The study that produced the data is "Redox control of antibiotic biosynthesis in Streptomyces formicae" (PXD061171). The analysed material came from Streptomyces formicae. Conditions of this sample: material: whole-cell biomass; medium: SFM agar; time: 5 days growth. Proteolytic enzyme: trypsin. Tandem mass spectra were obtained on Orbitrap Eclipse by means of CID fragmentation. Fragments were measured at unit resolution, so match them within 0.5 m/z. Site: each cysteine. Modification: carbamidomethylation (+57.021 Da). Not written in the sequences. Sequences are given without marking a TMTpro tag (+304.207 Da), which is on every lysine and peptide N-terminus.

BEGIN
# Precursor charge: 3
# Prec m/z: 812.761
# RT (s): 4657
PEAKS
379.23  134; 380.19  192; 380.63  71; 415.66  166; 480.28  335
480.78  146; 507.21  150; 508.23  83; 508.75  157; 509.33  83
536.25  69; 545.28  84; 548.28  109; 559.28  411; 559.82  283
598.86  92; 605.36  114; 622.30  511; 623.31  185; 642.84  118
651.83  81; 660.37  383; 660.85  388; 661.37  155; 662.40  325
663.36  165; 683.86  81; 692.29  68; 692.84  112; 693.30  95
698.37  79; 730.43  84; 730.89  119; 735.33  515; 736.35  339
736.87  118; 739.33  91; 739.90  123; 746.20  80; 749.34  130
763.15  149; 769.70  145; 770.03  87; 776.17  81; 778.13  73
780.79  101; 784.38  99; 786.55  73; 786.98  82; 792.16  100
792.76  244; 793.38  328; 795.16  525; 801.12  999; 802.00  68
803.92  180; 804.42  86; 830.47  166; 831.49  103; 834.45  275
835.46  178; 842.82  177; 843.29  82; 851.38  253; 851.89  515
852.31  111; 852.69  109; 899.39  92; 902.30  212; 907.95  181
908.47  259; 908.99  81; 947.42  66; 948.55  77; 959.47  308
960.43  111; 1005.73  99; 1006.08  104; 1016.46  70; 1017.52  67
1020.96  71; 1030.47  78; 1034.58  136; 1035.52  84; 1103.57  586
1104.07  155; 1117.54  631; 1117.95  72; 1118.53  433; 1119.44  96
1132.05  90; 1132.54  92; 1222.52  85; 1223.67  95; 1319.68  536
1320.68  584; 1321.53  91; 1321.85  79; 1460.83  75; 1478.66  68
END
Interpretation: ATAGGPAEGTPSTSLVLDQFGR, probability 0.99
Modified residues: only the fixed ones
Formula: C99[13C]7H171N27[15N]2O36
Calculated mass: 2435.2617 Da
Explained intensity: 40%
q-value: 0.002
Observed mass: 2435.261 Da
Stretches of unproven order: A1-A3, P6-A7, G9-T10, P11-T13
Identified fragments:
mz,ion
379.23,y(3)
507.21,y(4)
622.30,y(5)
735.33,y(6)
834.45,y(7)
947.42,y(8)
1034.58,y(9)
1319.68,y(12)
660.85,y(12)^2
739.33,y(14)^2
803.92,y(15)^2
548.28,b(3)
605.36,b(4)
662.40,b(5)
830.47,b(7)
959.47,b(8)
480.28,b(8)^2
1117.54,b(10)
851.89,b(16)^2
1103.57,b(20)^2
1132.05,b(21)^2
1460.83,y(14)-17
598.86,b(11)-18^2
692.84,b(13)-18^2
623.31,y(5) 13C
663.36,b(5) 13C
831.49,b(7) 13C
835.46,y(7) 13C
960.43,b(8) 13C
1035.52,y(9) 13C